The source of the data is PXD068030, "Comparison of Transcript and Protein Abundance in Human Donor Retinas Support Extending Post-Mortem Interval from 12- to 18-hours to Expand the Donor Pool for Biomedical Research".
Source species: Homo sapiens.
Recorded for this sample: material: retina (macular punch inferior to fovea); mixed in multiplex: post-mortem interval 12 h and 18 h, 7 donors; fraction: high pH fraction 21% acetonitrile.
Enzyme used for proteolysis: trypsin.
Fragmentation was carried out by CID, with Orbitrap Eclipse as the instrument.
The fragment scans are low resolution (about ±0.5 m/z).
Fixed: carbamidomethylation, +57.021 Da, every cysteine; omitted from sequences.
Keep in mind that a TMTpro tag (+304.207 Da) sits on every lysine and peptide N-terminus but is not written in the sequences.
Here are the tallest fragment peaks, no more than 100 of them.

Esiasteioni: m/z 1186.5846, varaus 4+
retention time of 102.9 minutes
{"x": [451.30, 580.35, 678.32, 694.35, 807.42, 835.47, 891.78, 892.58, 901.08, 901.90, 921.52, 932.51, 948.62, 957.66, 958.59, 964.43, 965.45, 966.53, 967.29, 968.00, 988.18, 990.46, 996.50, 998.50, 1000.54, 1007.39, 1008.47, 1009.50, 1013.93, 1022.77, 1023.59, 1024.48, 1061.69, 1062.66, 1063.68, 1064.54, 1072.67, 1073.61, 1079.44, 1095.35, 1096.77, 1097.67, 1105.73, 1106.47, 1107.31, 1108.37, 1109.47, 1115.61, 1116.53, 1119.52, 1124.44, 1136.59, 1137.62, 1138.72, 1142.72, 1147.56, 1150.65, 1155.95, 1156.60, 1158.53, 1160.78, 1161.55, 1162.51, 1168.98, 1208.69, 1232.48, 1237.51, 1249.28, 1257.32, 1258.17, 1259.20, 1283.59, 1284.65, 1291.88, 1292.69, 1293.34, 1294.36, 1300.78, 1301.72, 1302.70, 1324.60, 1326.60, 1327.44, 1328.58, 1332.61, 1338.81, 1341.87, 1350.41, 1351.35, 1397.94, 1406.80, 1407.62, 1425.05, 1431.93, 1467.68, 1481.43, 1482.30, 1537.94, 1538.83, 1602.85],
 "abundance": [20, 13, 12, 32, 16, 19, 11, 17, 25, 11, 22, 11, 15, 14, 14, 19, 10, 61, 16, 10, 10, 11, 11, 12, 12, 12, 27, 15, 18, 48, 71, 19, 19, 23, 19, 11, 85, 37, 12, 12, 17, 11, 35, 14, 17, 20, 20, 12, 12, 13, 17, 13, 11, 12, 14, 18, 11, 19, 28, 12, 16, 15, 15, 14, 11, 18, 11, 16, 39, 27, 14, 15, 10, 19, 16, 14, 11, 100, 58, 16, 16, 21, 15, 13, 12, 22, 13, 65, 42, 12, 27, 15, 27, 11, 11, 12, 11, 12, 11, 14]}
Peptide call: EIMR[+0.9840]EGSAFEDDDMLVSTTTSNLLLESEQSTSNLNEK - 85%
Chemical formula: C186[13C]14H326N46[15N]4O77S2; Calculated mass: 4742.2923 Da; Precursor error: +3.6 ppm; Intensity explained: 42%; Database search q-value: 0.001; Precursor neutral mass: 4742.309 Da
Fragment ions: 451.30 = y(1) | 580.35 = y(2) | 694.35 = y(3) | 807.42 = y(4) | 921.52 = y(5) | 1008.47 = y(6) | 1109.47 = y(7) | 1324.60 = y(9) | 948.62 = y(14)^2+ | 1105.73 = y(17)^2+ | 1155.95 = y(18)^2+ | 1257.32 = y(20)^2+ | 1300.78 = y(21)^2+ | 1350.41 = y(22)^2+ | 1406.80 = y(23)^2+ | 678.32 = b(3) | 964.43 = b(5) | 1326.60 = b(9) | 901.08 = b(13)^2+ | 966.53 = b(14)^2+ | 1022.77 = b(15)^2+ | 1072.67 = b(16)^2+ | 1481.43 = b(24)^2+ | 1537.94 = b(25)^2+ | 990.46 = y(6)-18 | 1162.51 = b(8)-17 | 835.47 = b(4) or y(12)^2+ | 965.45 = b(5) 13C | 1009.50 = y(6) 13C | 1327.44 = b(9) 13C